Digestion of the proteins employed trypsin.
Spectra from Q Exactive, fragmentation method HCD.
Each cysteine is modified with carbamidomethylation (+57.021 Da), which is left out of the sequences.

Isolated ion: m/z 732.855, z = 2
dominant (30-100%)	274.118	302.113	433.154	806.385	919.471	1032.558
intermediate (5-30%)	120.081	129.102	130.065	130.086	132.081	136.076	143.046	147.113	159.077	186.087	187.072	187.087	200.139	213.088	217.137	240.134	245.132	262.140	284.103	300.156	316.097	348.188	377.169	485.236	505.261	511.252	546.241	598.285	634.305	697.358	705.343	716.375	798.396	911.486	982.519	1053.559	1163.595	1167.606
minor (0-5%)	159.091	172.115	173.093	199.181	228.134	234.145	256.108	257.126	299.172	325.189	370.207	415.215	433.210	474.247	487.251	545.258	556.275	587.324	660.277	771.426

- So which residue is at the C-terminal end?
  K (lysine).

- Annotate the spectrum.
  * 129.102 = y1-H2O
* 130.086 = y1-NH3
* 147.113 = y1
* 159.091 = Imm-W
* 173.093 = int(TA)
* 217.137 = int(ML-CO)
* 245.132 = int(ML)
* 262.140 = y2
* 274.118 = a2
* 284.103 = b2-H2O
* 302.113 = b2
* 377.169 = y3
* 433.154 = b3
* 487.251 = y4-H2O
* 505.261 = y4
* 546.241 = b4
* 634.305 = y5
* 705.343 = y6
* 806.385 = y7
* 919.471 = y8
* 1032.558 = y9
* 1163.595 = y10

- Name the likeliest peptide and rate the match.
  DWMLITAEKDDK, 99%

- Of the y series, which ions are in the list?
  y1, y2, y3, y4, y5, y6, y7, y8, y9 and y10.

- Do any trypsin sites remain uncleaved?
  Cleavage was missed after K9, for a total of 1.

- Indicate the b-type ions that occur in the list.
  b2, b3 and b4.